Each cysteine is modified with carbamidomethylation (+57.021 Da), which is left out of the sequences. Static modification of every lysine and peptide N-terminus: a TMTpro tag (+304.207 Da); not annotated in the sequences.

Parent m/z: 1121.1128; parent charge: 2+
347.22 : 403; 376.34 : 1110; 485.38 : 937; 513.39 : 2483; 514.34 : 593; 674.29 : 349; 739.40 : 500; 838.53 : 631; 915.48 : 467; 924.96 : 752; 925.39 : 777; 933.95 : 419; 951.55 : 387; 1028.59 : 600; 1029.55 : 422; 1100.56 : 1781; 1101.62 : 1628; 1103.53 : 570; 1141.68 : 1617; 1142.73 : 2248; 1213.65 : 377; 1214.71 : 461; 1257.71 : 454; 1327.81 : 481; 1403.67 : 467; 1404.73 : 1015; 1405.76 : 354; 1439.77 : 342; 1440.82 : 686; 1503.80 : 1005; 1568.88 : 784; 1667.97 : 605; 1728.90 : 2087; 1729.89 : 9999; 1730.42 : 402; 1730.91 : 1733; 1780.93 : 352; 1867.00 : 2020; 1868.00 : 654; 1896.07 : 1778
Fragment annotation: 347.22 (y3+); 376.34 (b1+); 485.38 (a2+); 513.39 (b2+); 514.34 (b2+ 13C); 674.29 (y6+); 739.40 (b4+); 838.53 (b5+); 915.48 (y8+); 1028.59 (y9+); 1029.55 (y9+ 13C); 1100.56 (b7+); 1141.68 (y10+); 1213.65 (b8+); 1403.67 (y12+); 1439.77 (b10+); 1728.90 (y15+); 1867.00 (a14+)
Shortlist:
1. AHPEVFDILLQVLDDGR (0.75)
2. AHPEVFDLLLQVLDDGR (0.25)

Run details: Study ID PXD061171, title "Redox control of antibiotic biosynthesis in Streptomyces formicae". The sample was taken from Streptomyces formicae. Enzymatic digestion was performed using trypsin. Fragment spectra were generated by CID and measured on Orbitrap Eclipse. MS2 resolution: low (0.5 m/z tolerance).